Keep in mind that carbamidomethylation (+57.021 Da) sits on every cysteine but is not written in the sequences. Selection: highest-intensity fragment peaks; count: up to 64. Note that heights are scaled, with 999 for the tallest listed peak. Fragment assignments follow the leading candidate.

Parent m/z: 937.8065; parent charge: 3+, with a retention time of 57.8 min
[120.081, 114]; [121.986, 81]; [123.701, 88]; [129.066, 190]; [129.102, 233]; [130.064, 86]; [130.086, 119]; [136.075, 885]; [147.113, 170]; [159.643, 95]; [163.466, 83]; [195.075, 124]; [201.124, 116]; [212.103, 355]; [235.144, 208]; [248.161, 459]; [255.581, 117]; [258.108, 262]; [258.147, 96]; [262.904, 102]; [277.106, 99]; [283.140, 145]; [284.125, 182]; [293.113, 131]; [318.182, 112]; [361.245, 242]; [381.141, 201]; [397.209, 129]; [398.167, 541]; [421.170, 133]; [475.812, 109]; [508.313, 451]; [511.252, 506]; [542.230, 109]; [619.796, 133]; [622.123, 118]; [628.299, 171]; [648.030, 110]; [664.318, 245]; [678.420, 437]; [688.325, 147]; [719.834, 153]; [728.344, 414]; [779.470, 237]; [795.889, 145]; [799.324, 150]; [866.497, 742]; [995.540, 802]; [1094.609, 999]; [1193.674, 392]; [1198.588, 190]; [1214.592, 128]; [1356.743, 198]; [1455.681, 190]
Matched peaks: 147.113 y1 +K, 248.161 y2 +T, 361.245 y3 +L, 508.313 y4 +F, 678.420 y6 +GL, 779.470 y7 +T, 866.497 y8 +S, 995.540 y9 +E, 1094.609 y10 +V, 1193.674 y11 +V, 1356.743 y12 +Y, 212.103 b2 +NP, 283.140 b3 +A, 398.167 b4 +D, 511.252 b5 +L, 1198.588 b10, 628.299 b11 2+ +G, 1455.681 b13 +AE, 728.344 b13 2+, 129.102 y1-H2O, 130.086 y1-NH3, 195.075 b2-NH3, 381.141 b4-NH3, 619.796 b11-NH3 2+, 719.834 b13-NH3 2+, 129.066 int. GA, 258.108 int. GAE, 284.125 int. PAD, 293.113 int. EY, 318.182 int. GLF, 397.209 int. PADL, 421.170 int. GAEY, 120.081 F immonium, 136.075 Y immonium
Likeliest peptide: NPADLKW(ox)DEIGAEYVVESTGLFLTK
Posterior probability: 0.70
Alternatives: something else (prob. 0.30)
Measured neutral mass: 2810.398 Da

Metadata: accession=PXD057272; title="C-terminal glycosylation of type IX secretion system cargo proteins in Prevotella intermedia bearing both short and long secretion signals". Sample origin: Prevotella intermedia ATCC 25611 = DSM 20706. Conditions of this sample: strain: ATCC 25611; medium: brain-heart infusion and tryptic soy broth with hemin, vitamin K and cysteine; time: 24 h growth. Protease: trypsin. Which instrument? Orbitrap Fusion Lumos.